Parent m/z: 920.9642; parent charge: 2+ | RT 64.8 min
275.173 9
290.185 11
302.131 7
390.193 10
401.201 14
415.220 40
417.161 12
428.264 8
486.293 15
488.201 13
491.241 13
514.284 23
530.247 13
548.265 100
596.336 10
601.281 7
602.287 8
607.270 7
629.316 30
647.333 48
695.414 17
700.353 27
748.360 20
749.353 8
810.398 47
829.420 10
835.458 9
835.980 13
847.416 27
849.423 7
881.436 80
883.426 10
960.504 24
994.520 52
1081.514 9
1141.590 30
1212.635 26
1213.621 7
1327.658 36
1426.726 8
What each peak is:
275.173: y2
390.193: y3
491.241: y4
548.265: y5
647.333: y6
810.398: y7
881.436: y8
994.520: y9
1141.590: y10
1212.635: y11
1327.658: y12
1426.726: y13
415.220: b4
514.284: b5
629.316: b6
700.353: b7
847.416: b8
960.504: b9
530.247: y5-H2O
829.420: b8-H2O
486.293: a5
417.161: SDVD internal
Top candidate: VLSDVDAFIAYVGTDQK [firm]
PTMs: none | Calculated mass: 1839.9254 Da | Error: -6.3 ppm | Explained intensity: 78% | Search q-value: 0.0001 | Source protein: Exportin-5 (XPO5, Q9HAV4) | Residues: 688-704 | Taxon: Homo sapiens | Order taken from the database: V1-D4, Q16-K17

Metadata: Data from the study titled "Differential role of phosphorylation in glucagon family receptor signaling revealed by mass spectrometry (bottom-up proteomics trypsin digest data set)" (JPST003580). This one is from Homo sapiens. The sample: strain: FreeStyle 293-F; material: cells; treatment: GIP (1-42); dose: 1 µM; time: 10 min. The protease here was trypsin.